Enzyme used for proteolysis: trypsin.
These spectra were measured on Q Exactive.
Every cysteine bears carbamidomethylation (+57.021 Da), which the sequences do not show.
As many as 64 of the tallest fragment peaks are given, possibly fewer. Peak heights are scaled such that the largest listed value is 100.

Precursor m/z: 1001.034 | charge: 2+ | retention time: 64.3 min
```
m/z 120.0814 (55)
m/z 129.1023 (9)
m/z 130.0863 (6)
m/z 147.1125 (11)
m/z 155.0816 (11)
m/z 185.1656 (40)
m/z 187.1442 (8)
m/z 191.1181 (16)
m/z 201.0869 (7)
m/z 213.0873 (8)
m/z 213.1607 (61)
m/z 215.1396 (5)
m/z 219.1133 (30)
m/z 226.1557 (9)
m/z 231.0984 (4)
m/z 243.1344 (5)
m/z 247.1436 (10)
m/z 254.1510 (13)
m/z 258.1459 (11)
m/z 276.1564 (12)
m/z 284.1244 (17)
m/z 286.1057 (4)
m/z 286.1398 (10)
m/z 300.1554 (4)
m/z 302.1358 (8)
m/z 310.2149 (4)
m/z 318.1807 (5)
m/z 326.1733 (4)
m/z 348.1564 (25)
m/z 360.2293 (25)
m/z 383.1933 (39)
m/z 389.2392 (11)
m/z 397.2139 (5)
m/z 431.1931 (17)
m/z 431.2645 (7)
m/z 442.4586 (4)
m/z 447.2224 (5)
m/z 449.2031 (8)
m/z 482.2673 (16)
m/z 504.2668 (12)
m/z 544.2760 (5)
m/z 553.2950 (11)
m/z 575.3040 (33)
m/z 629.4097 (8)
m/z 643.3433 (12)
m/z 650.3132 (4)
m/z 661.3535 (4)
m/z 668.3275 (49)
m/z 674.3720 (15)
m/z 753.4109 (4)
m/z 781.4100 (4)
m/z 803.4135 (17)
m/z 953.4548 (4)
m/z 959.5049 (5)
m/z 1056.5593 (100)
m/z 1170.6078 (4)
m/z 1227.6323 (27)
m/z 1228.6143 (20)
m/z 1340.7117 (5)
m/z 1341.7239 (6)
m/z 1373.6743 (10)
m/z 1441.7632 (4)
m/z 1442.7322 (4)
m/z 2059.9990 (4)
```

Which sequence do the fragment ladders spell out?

Precursor at m/z 1001.034 and 2+, hence neutral mass 2000.053 Da.

Start at 19.018 (water plus a proton) and follow the y series from the C-terminus:
y1 147.1125: +128.0947 = K
y2 276.1564: +129.0439 = E
y3 389.2392: +113.0828 = L/I
y4 504.2668: +115.0276 = D
y5 575.3040: +71.0372 = A
y6 674.3720: +99.0680 = V
y7 803.4135: +129.0415 = E
y? 959.5049: +156.0914 = a gap that could be R, or G + V
y? 1056.5593: +97.0544 = P
y? 1170.6078: +114.0485 = N
y? 1227.6323: +57.0245 = G
y? 1340.7117: +113.0794 = L/I
y? 1441.7632: +101.0515 = T
MH+ exceeds the last y ion by 559.30, corresponding to an unread stretch

The b ions, taken from the N-terminus, build up from a proton (1.007):
b2 213.1607: +212.1534 = a gap that could be L/I + V
b3 360.2293: +147.0686 = F
b4 431.2645: +71.0352 = A
b6 661.3535: +230.0890 = a gap that could be E + T, or M + V

b 431.2645 plus y 1441.7632 differs from the neutral mass plus two protons by 129.04 = E

From these steps alone: [212.1534 Da]FAETLGNP[156.0914 Da]EVADLEK. Each L may be isoleucine.

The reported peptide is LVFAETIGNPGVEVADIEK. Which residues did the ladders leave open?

212.1534 Da is LV, whose residues add up to 212.152.
156.0914 Da is GV, whose residues add up to 156.090.
The peptide's calculated mass is 2000.047 Da.

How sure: 99%
Assigned peaks: y10 (1056.5593), b2 (213.1607), imm. F (120.0814), a2 (185.1656), internal-PGVE (383.1933), y5 (575.3040), internal-FA (219.1133), y12 (1227.6323), b3 (360.2293), internal-FAE (348.1564), y7 (803.4135), internal-AET-H2O (284.1244), internal-FA-CO (191.1181), y6 (674.3720), internal-PGV (254.1510), b6-H2O (643.3433), y4 (504.2668), y2 (276.1564), internal-PGVEVA (553.2950), y3 (389.2392), y2-H2O (258.1459), internal-PG (155.0816), y1 (147.1125), internal-GVE (286.1398), internal-VF (247.1436), y1-H2O (129.1023), internal-TI-CO (187.1442), internal-AET (302.1358), internal-FAET (449.2031), internal-ET-H2O (213.0873), internal-AE (201.0869), b4 (431.2645), y1-NH3 (130.0863), y13 iso1 (1341.7239), internal-VFAE (447.2224), internal-VFA (318.1807), internal-TI (215.1396), internal-IE (243.1344), y13 (1340.7117), y9 (959.5049), internal-ET (231.0984), y14 (1441.7632), y11 (1170.6078), b6 (661.3535), internal-EVA (300.1554)